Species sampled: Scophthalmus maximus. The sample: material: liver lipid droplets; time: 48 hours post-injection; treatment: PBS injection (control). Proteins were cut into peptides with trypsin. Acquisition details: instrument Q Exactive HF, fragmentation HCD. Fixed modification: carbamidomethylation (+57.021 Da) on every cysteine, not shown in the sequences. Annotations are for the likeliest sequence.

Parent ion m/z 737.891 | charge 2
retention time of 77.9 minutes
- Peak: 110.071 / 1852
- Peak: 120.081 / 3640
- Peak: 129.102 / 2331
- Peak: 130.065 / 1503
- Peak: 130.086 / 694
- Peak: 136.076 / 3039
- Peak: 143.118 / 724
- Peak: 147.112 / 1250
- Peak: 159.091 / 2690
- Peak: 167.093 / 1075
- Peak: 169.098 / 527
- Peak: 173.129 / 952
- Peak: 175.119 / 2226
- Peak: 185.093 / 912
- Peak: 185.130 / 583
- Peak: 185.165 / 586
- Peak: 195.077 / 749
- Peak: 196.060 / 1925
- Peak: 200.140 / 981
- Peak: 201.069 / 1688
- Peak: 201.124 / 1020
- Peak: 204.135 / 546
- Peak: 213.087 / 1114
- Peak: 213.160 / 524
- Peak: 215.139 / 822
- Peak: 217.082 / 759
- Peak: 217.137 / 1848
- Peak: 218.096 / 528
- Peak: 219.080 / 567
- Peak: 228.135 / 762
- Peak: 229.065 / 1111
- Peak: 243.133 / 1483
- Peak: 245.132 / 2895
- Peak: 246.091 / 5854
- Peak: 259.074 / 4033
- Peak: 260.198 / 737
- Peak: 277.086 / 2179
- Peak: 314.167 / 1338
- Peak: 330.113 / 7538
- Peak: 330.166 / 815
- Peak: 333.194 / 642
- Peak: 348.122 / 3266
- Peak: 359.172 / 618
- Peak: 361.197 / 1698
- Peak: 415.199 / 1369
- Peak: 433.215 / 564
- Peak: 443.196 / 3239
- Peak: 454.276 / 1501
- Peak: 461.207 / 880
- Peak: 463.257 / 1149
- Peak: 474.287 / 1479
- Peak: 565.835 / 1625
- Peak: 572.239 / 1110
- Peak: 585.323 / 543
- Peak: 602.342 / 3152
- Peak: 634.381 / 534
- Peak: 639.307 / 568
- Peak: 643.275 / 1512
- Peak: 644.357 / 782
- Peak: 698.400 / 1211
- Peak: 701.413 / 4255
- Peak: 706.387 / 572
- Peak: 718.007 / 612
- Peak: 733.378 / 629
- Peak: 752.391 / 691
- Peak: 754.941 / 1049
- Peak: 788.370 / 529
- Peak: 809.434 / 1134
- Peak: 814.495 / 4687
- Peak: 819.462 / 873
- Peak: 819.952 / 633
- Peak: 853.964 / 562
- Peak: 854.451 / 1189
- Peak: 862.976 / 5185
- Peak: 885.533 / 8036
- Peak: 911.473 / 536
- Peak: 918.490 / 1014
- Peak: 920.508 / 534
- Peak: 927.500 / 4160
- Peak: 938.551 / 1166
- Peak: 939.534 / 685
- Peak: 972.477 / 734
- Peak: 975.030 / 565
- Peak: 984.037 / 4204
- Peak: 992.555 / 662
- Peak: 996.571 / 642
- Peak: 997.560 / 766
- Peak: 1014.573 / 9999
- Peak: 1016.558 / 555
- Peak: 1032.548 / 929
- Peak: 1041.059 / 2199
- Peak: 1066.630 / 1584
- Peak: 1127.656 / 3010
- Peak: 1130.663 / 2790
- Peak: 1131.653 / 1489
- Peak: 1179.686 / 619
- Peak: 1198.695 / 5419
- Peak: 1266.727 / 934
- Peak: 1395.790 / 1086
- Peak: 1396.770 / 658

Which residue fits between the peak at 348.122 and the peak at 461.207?
The spacing comes out at 113.085. That corresponds to leucine or isoleucine (L/I), residue mass 113.084.

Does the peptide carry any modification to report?
Yes. What should be reported: oxidation on M2.

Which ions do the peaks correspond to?
| m/z | ion |
|---|---|
| 175.119 | y1 |
| 361.197 | y2 |
| 474.287 | y3 |
| 602.342 | y4 |
| 701.413 | y5 |
| 814.495 | y6 |
| 885.533 | y7 |
| 1014.573 | y8 |
| 1127.656 | y9 |
| 1198.695 | y10 |
| 277.086 | b2 |
| 348.122 | b3 |
| 461.207 | b4 |
| 996.571 | y8-H2O |
| 213.087 | b2-CH4SO |
| 259.074 | b2-H2O |
| 330.113 | b3-H2O |
| 443.196 | b4-H2O |
| 572.239 | b5-H2O |
| 643.275 | b6-H2O |
| 433.215 | a4 |
| 185.130 | internal AL |
| 185.165 | internal LV-CO |
| 200.140 | internal VQ-CO |
| 213.160 | internal LV |
| 215.139 | internal LE-CO |
| 219.080 | internal M(+15.99)A |
| 228.135 | internal VQ |
| 243.133 | internal LE |
| 159.091 | immonium W |

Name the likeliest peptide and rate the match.
EM(+15.99)ALEALVQLWR (0.99)